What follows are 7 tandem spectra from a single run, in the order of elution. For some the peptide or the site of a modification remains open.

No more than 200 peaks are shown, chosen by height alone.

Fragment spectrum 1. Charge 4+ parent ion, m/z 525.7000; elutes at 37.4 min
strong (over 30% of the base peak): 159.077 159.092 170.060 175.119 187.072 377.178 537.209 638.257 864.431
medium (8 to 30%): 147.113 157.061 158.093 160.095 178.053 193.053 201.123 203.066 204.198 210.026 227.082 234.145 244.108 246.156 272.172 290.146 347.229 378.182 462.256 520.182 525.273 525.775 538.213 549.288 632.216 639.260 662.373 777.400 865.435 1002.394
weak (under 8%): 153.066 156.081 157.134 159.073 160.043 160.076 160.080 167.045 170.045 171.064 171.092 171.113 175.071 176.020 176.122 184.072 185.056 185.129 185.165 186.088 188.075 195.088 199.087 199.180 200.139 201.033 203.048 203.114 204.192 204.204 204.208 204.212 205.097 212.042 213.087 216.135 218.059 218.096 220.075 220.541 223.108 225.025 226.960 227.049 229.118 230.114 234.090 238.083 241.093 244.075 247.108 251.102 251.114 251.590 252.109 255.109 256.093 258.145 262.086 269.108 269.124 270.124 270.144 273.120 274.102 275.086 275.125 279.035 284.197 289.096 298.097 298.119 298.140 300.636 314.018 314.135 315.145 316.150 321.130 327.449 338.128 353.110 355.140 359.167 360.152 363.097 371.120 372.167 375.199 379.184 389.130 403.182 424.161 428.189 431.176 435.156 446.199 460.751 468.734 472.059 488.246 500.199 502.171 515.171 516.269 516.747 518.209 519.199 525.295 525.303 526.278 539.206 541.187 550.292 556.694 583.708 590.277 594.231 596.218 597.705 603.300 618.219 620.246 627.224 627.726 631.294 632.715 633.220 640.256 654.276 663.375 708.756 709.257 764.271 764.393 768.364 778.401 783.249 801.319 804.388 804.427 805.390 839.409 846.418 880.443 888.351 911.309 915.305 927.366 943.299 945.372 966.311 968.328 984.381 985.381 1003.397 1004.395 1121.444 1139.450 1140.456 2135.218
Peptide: WGAGC[+57.0215]MC[+57.0215]HHGGSYTC[+57.0215]SDR picked at isotope +1 (almost certain)
Molecular formula: C83H119N29O28S4 | Theoretical neutral mass: 2097.7662 Da | Precursor neutral mass: 2098.771 Da (M+1 peak) | Order not fixed by the main ion series: W1-G2, C5-H8
Explained peaks:
175.119 y1
290.146 y2
377.178 y3
537.209 y4
269.108 y4++
638.257 y5
801.319 y6
888.351 y7
945.372 y8
1002.394 y9
1139.450 y10
244.108 b2
315.145 b3
372.167 b4
158.093 y1-NH3
273.120 y2-NH3
359.167 y3-H2O
360.152 y3-NH3
519.199 y4-H2O
520.182 y4-NH3
620.246 y5-H2O
927.366 y8-H2O
984.381 y9-H2O
1121.444 y10-H2O
175.071 int SD-CO
185.056 int SD-H2O
186.088 int GAG
195.088 int HG
203.066 int SD
218.059 int GC[+57.0215]
223.108 int SY-CO
234.090 int TC[+57.0215]-CO
244.075 int TC[+57.0215]-H2O
251.102 int SY
252.109 int HGG
262.086 int TC[+57.0215]
275.125 int HH
289.096 int AGC[+57.0215]
298.097 int C[+57.0215]H
363.097 int C[+57.0215]SD
435.156 int C[+57.0215]HH
159.092 imm W
176.122 y1 M+1
378.182 y3 M+1
379.184 y3 M+2
538.213 y4 M+1
639.260 y5 M+1
985.381 y9-H2O M+1
1003.397 y9 M+1
1004.395 y9 M+2
1140.456 y10 M+1

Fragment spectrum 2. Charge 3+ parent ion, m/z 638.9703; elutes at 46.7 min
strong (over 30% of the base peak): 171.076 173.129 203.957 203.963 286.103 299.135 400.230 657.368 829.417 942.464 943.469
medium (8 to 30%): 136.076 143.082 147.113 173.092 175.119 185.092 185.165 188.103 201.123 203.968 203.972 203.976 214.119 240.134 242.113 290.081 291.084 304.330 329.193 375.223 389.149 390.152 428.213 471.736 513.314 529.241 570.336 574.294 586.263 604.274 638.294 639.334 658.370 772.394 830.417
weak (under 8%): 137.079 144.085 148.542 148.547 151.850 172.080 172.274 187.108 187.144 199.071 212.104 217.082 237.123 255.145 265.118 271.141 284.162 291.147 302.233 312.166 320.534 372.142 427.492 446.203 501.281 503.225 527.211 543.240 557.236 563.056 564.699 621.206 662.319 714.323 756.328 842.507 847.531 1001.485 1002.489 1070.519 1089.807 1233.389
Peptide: GAP[+15.9949]GQFGTP[+15.9949]GAP[+15.9949]GDSGLAGPR (more likely than not)
Precursor neutral mass: 1913.889 Da
Explained peaks:
175.119 y1
329.193 y3
400.230 y4
513.314 y5
570.336 y6
657.368 y7
772.394 y8
829.417 y9
942.464 y10
471.736 y10++
1070.519 y12
242.113 b3
299.135 b4
255.145 y2-NH3
312.166 y3-NH3
662.319 y15-H2O++
557.236 b6-NH3
714.323 b8-H2O
214.119 a3
271.141 a4
286.103 int P[+15.9949]GD
446.203 int P[+15.9949]GQF
503.225 int P[+15.9949]GQFG
527.211 int P[+15.9949]GAP[+15.9949]GD
543.240 int P[+15.9949]GDSGL
604.274 int P[+15.9949]GQFGT
658.370 y7 M+1
830.417 y9 M+1
943.469 y10 M+1

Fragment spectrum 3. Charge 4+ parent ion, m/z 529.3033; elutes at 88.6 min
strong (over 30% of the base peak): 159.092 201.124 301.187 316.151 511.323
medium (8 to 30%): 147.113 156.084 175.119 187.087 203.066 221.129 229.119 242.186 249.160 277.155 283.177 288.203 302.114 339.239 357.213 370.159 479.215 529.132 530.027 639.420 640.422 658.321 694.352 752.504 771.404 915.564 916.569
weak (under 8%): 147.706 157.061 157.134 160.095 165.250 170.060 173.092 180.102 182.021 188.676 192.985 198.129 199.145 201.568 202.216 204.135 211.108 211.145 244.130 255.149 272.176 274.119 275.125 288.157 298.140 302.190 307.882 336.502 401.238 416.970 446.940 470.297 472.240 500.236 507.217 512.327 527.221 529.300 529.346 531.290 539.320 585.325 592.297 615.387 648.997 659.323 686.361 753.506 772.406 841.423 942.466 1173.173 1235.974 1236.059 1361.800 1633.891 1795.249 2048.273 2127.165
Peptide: IKDIDWLSDIYLKPLPGK (about even) / LKDIDWLSDIYLKPLPGK (about even)
Precursor neutral mass: 2113.184 Da
Explained peaks, assuming the first:
147.113 y1
204.135 y2
301.187 y3
511.323 y5
639.420 y6
752.504 y7
915.564 y8
242.186 b2
357.213 b3
470.297 b4
585.325 b5
771.404 b6
283.177 y3-H2O
529.300 precursor++++
201.124 int LS
203.066 int SD
211.145 int PL
229.119 int DI
244.130 int KD
249.160 int IY-CO
274.119 int DW-CO
277.155 int IY
298.140 int LSD-H2O
302.114 int DW
316.151 int LSD
339.239 int LKP
472.240 int KDID
479.215 int SDIY
159.092 imm W
160.095 imm W M+1
302.190 y3 M+1
512.327 y5 M+1
640.422 y6 M+1
753.506 y7 M+1
772.406 b6 M+1
916.569 y8 M+1

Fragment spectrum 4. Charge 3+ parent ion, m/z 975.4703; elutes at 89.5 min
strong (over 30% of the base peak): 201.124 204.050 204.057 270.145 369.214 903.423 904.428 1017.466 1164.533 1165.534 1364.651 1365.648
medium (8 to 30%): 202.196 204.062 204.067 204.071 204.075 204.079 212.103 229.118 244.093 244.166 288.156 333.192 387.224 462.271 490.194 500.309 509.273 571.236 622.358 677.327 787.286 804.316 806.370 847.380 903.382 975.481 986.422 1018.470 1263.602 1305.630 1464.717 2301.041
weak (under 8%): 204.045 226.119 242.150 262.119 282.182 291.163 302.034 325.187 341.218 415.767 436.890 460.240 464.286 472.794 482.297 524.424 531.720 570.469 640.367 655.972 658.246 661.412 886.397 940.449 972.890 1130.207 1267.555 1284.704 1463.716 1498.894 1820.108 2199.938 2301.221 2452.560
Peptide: SISVLGTPNYDANEVTVFNPETN[+0.9840]QWK (about even) / SISVLGTPNYDANEVTVFNPETNQ[+0.9840]WK (less likely)
Precursor neutral mass: 2923.389 Da
Explained peaks, assuming the first:
333.192 y2
677.327 y5
806.370 y6
903.423 y7
1017.466 y8
1164.533 y9
1263.602 y10
1364.651 y11
1463.716 y12
201.124 b2
288.156 b3
387.224 b4
500.309 b5
886.397 y7-NH3
270.145 b3-H2O
369.214 b4-H2O
482.297 b5-H2O
640.367 b7-H2O
212.103 int PN
229.118 int EV
244.093 int NE
262.119 int FN
490.194 int PNYD
571.236 int PETN[+0.9840]Q
904.428 y7 M+1
1018.470 y8 M+1
1165.534 y9 M+1
1365.648 y11 M+1
1464.717 y12 M+1

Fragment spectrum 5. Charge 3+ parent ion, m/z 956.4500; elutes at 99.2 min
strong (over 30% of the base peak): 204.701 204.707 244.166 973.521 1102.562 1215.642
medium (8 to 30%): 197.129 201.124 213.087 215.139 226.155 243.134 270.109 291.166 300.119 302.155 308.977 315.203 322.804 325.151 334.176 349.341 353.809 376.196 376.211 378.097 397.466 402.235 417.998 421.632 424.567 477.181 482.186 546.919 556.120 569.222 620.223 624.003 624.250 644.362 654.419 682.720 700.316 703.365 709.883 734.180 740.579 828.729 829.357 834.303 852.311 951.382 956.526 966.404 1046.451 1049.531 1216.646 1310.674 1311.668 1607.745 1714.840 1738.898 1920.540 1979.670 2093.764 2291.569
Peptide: M[+15.9949]DDLETMVISPDGTELESEIIESAPK picked at isotope +2 (highly likely)
Molecular formula: C120H197N27O49S2 | Theoretical neutral mass: 2864.3195 Da | Precursor neutral mass: 2866.328 Da (M+2 peak) | Order not fixed by the main ion series: M1-D3, L4-E5, T6-M7, I9-S10, P11-E15, S18-I20, I21-E22, P25-K26
Explained peaks:
244.166 y2
315.203 y3
402.235 y4
644.362 y6
973.521 y9
1102.562 y10
1215.642 y11
1714.840 y16
378.097 b3
620.223 b5
852.311 b7
951.382 b8
226.155 y2-H2O
834.303 b7-H2O
1046.451 b9-H2O
270.109 int PDG
300.119 int SPD
1216.646 y11 M+1

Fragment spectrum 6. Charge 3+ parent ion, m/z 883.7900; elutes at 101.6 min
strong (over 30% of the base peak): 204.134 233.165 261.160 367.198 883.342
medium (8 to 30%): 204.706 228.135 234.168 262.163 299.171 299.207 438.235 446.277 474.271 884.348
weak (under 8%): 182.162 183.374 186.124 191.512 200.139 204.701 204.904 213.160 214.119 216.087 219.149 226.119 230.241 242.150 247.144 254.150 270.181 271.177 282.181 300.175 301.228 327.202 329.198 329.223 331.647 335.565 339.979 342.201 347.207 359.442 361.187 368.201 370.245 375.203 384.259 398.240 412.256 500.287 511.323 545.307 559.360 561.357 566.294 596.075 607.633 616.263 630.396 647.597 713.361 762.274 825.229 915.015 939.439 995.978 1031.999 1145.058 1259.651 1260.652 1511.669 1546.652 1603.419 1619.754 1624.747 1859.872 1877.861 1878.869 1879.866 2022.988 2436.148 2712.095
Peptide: IFVGGIAIGTTEDDLRNYFQAYGK picked at isotope +1 (highly likely)
Molecular formula: C121H182N30O37 | Theoretical neutral mass: 2647.3282 Da | Precursor neutral mass: 2648.348 Da (M+1 peak) | Order not fixed by the main ion series: I1-F2, I6-A7, G9-D14, L15-Y18, G23-K24
Explained peaks:
204.134 y2
367.198 y3
438.235 y4
566.294 y5
713.361 y6
1259.651 y10
1877.861 y16
939.439 y16++
995.978 y17++
1145.058 y21++
261.160 b2
474.271 b5
186.124 y2-H2O
1859.872 y16-H2O
233.165 a2
446.277 a5
214.119 int VGG
219.149 int FV-CO
228.135 int GGI
242.150 int GIA
247.144 int FV
299.171 int GGIA
327.202 int VGGI
361.187 int FVGG
234.168 a2 M+1
262.163 b2 M+1
300.175 int GGIA M+1
368.201 y3 M+1
1260.652 y10 M+1
1878.869 y16 M+1
1879.866 y16 M+2

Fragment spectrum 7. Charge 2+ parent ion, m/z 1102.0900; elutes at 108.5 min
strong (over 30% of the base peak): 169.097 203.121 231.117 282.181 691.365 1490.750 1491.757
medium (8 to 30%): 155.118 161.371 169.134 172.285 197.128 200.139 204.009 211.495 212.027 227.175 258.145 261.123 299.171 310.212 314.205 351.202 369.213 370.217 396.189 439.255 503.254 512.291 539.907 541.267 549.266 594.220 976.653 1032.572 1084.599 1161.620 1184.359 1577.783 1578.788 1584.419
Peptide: VMLPALSPTMELGTIVSWEK picked at isotope +1 (highly likely)
Molecular formula: C100H164N22O29S2 | Theoretical neutral mass: 2201.1476 Da | Precursor neutral mass: 2202.165 Da (M+1 peak) | Order not fixed by the main ion series: V1-M2, L3-A5, P8-M10, L12-V16, S17-K20
Explained peaks:
549.266 y4
1032.572 y9
1161.620 y10
1490.750 y13
1577.783 y14
231.117 b2
512.291 b5
258.145 y2-H2O
203.121 a2
282.181 int LPA
314.205 int TIV
369.213 int PALS
370.217 int PALS M+1
1491.757 y13 M+1
1578.788 y14 M+1

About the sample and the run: Proteolysis: trypsin. Spectra from Q Exactive.